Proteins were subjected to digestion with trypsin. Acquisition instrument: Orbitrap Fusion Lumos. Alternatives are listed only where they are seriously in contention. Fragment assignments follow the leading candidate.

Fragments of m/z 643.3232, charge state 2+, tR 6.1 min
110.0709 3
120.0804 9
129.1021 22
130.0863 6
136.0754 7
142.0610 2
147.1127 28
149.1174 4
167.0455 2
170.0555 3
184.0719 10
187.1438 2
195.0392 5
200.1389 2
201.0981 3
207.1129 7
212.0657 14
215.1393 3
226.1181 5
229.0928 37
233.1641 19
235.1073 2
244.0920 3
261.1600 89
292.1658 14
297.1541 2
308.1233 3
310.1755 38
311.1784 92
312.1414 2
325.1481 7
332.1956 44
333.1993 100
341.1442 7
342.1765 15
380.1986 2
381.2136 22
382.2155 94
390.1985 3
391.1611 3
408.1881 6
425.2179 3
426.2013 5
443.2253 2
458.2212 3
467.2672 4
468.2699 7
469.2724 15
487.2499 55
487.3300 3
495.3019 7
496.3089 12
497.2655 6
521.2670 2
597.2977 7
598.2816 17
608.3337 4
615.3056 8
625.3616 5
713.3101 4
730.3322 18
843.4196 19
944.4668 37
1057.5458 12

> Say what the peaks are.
{"y1-H2O": 129.1021, "y1-NH3": 130.0863, "y1": 147.1127, "a2": 201.0981, "b2-NH3": 212.0657, "b2": 229.0928, "b3-NH3": 325.1481, "int DQP": 341.1442, "b3": 342.1765, "y3": 390.1985, "b4-H2O": 425.2179, "b4-NH3": 426.2013, "b4": 443.2253, "int TLDQ": 458.2212, "y4": 487.2499, "y5-H2O": 597.2977, "y5-NH3": 598.2816, "y5": 615.3056, "y6-NH3": 713.3101, "y6": 730.3322, "y7": 843.4196, "y8": 944.4668, "y9": 1057.5458}

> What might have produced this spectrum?
NNLTLDQPQDK
Chance of being right: 99%
Could also be: none in contention

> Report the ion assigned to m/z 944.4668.
The peak at m/z 944.4668 belongs to y8, i.e. the last 8 residues (TLDQPQDK), charge 1+.

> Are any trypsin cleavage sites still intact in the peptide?
None.